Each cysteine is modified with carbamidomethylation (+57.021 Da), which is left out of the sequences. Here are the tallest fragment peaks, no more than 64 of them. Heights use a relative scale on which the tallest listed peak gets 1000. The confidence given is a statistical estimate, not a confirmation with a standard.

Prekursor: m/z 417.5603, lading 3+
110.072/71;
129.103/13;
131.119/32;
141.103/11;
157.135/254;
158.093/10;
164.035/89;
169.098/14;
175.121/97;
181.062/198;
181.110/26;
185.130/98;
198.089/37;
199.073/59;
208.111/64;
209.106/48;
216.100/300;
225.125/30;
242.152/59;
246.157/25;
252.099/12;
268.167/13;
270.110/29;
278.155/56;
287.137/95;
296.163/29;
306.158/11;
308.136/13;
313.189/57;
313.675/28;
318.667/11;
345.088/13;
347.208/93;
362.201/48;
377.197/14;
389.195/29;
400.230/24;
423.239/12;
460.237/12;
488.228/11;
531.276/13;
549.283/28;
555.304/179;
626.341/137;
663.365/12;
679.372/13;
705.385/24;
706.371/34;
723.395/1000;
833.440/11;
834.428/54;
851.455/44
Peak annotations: y1 = 175.12 | y2 = 246.16 | y3 = 347.21 | y5 = 555.30 | y5++ = 278.16 | y6 = 626.34 | y6++ = 313.68 | y7 = 723.40 | y7++ = 362.20 | y8 = 851.46 | b2 = 216.10 | b3 = 287.14 | b8 = 833.44 | y1-NH3 = 158.09 | y4-H2O = 400.23 | y7-H2O = 705.39 | y7-NH3 = 706.37 | y8-NH3 = 834.43 | b2-H2O = 198.09 | b2-NH3 = 199.07 | b3-NH3 = 270.11 | int. PA-CO = 141.10 | int. AI-CO = 157.14 | int. PA = 169.10 | int. AH-CO = 181.11 | int. AI = 185.13 | int. AH = 209.11 | int. IQ = 242.15 | int. PAH = 306.16 | int. QAI = 313.19 | int. PAHA = 377.20 | int. PAHATA = 549.28 | imm H = 110.07
Suggested sequence: SQAIQPAHATAR (high, 99%)
Theoretical neutral mass: 1249.6527 Da; Error: +5.1 ppm; Explained intensity: 83%; Bonds covered: 10 of 11; Organism: Homo sapiens; Measured neutral mass: 1249.659 Da; Order not shown by the fragments: S1-Q2

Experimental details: The sample derives from Homo sapiens. Fragmentation used: HCD.